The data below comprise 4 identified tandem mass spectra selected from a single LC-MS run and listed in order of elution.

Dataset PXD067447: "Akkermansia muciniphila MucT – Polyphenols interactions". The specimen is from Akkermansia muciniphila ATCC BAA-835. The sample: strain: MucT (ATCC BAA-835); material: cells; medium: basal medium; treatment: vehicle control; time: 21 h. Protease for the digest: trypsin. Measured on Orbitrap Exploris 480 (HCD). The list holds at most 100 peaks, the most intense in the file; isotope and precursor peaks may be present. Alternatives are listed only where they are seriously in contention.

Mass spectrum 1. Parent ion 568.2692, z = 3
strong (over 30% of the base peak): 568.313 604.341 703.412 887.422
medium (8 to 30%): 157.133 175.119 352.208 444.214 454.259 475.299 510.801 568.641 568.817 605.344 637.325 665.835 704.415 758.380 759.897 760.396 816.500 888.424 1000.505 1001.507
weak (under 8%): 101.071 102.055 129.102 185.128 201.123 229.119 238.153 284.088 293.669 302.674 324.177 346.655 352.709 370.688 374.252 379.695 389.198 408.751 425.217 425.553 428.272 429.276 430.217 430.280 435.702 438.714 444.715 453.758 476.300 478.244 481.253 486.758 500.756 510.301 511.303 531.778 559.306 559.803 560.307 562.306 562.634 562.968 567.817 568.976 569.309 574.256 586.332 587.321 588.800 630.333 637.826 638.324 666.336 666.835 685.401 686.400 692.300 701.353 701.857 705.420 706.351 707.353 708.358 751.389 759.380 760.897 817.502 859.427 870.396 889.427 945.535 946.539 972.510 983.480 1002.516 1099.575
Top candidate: EGDAGPNTGGMGAVASRR (fairly confident)
Modifications: none | Molecular formula: C66H111N25O26S | Residues the ladder does not order: E1-D3, G9-R17
Annotation: a1 (102.055); y1 (175.119); b3-H2O (284.088); y10²⁺ (481.253); y11²⁺ (531.778); y12²⁺ (588.800); y13²⁺ (637.325); y13²⁺ 13C (637.826); y13²⁺ 13C2 (638.324); y14²⁺ (665.835); y14²⁺ 13C (666.336); y14²⁺ 13C2 (666.835); y15²⁺ (701.353); y15²⁺ 13C (701.857)
Likely interfering peptide: AIDRSSQEIVETAKR (3+, m/z 568.31): b2 (185.128); y3 (374.252); y4 (475.299); y5 (604.341); y6 (703.412); b7 (758.380); b8 (887.422); y8 (945.535); b9 (1000.505); b10 (1099.575)

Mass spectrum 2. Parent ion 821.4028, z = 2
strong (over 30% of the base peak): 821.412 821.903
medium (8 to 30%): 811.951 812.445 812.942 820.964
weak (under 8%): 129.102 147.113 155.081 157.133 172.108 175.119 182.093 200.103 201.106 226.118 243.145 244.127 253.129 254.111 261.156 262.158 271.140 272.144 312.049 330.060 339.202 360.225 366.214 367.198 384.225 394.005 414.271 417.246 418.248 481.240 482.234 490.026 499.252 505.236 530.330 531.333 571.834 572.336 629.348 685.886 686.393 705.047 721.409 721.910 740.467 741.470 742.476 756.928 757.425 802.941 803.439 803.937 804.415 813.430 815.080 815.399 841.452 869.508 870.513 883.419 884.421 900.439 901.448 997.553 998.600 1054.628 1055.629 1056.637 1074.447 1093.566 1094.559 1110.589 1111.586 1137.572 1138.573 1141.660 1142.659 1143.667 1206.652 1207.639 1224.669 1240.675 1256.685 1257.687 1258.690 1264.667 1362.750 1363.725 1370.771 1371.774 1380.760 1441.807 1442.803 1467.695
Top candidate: LAINRYYAGDNSER (fairly confident)
Modifications: none | Molecular formula: C70H108N22O24 | Residues the ladder does not order: L1-R5, Y6-D10, N11-E13
Annotation: a2 (157.133); y1 (175.119); y4 (505.236); y9 (1074.447); b10 (1137.572); b10 13C (1138.573); b13 (1467.695)
Likely interfering peptide: QAAIDSGKEPIIGVNK (2+, m/z 820.45): y1 (147.113); b2 (200.103); y2 (261.156); b3 (271.140); y3 (360.225); b4 (384.225); y4 (417.246); b5 (499.252); y5 (530.330); y7 (740.467); y8 (869.508); b9 (900.439); y10 (1054.628); y11 (1141.660); y12 (1256.685)

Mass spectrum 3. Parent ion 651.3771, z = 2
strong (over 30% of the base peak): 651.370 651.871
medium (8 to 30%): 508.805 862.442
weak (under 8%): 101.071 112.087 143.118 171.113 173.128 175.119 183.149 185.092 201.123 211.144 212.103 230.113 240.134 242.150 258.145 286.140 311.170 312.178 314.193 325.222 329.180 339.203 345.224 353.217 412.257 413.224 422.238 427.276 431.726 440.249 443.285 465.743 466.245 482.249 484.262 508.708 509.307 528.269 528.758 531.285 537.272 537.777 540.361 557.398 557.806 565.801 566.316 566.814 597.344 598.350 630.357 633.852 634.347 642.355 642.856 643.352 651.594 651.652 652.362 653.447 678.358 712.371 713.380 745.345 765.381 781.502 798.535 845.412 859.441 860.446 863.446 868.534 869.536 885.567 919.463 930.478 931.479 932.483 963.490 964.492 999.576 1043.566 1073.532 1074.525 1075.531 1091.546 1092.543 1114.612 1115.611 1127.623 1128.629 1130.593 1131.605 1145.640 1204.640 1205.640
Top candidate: GIDMSQILLRR (fairly confident)
Modifications: none | Molecular formula: C55H100N18O16S | Residues the ladder does not order: G1-I2, Q6-I7, L8-R10
Annotation: Q immonium (101.071); R-NH3 immonium (112.087); a2 (143.118); b2 (171.113); y1 (175.119); a3 (258.145); b3 (286.140); int. SQI-H2O (311.170); y2-NH3 (314.193); int. SQI (329.180); y3-NH3 (427.276); y7²⁺ (443.285); y8²⁺ (508.805); y8²⁺ 13C (509.307); y4-NH3 (540.361); y4 (557.398); y9-NH3²⁺ (557.806); y9²⁺ (566.316); y9²⁺ 13C (566.814); parent-H2O²⁺ (642.355); parent-NH3²⁺ (642.856); parent-NH3²⁺ 13C (643.352); parent²⁺ (651.370); parent²⁺ 13C (651.871); y5-NH3 (653.447); b7 (745.345); y6-NH3 (781.502); y6 (798.535); y7-NH3 (868.534); y7-NH3 13C (869.536); y7 (885.567); y8-NH3 (999.576); y9-NH3 (1114.612); y9-NH3 13C (1115.611); b10 (1127.623); b10 13C (1128.629)
Likely interfering peptide: GLSIAFDLATHR (2+, m/z 650.86): y2 (312.178); y3 (413.224); y4 (484.262); y5 (597.344); y6 (712.371); y7 (859.441); y8 (930.478); y9 (1043.566); y10 (1130.593)

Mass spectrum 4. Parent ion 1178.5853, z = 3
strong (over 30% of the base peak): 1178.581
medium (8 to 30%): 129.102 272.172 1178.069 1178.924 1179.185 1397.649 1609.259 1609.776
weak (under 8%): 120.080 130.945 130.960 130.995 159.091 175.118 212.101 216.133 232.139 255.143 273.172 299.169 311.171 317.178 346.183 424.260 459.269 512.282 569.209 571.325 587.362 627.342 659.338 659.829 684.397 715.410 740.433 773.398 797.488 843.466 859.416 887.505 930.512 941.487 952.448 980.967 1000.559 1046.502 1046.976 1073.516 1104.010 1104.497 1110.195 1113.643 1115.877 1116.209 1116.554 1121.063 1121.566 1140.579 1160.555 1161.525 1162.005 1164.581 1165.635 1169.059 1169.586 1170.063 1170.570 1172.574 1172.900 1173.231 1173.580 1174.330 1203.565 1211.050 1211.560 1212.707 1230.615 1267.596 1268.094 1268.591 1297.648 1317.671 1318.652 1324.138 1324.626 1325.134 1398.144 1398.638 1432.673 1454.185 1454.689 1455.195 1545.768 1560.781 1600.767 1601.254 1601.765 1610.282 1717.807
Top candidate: TSKPNVIFILVDDMGWGDLDSNWSQQKLNGR (confident)
Modifications: none | Molecular formula: C156H241N43O49S | Residues the ladder does not order: T1-K3, N5-V6, G17-D18, N22-W23
Annotation: F immonium (120.080); W immonium (159.091); y1 (175.118); int. PN (212.101); int. SK (216.133); y2 (232.139); b3-H2O (299.169); int. PNV (311.171); b3 (317.178); y3 (346.183); y4 (459.269); int. PNVIF (571.325); y5 (587.362); b6 (627.342); y11²⁺ (659.338); y6 (715.410); b7 (740.433); y13²⁺ (773.398); y7 (843.466); y15²⁺ (859.416); b8 (887.505); y8 (930.512); y16²⁺ (952.448); y17²⁺ (980.967); y18²⁺ (1046.502); y19²⁺ (1104.010); y20²⁺ (1161.525); parent-H2O³⁺ (1172.574); parent-H2O³⁺ 13C (1172.900); parent-H2O³⁺ 13C2 (1173.231); parent³⁺ (1178.581); parent³⁺ 13C (1178.924); y21²⁺ (1211.050); y21²⁺ 13C (1211.560); y10 (1230.615); y22²⁺ (1267.596); y22²⁺ 13C (1268.094); y22²⁺ 13C2 (1268.591); y11 (1317.671); y23²⁺ (1324.138); y24²⁺ (1397.649); y24²⁺ 13C (1398.144); y24²⁺ 13C2 (1398.638); y12 (1432.673); y25²⁺ (1454.185); y25²⁺ 13C (1454.689); y25²⁺ 13C2 (1455.195); y13 (1545.768); y27²⁺ (1560.781); y28-NH3²⁺ (1600.767); y28²⁺ (1609.259); y15 (1717.807)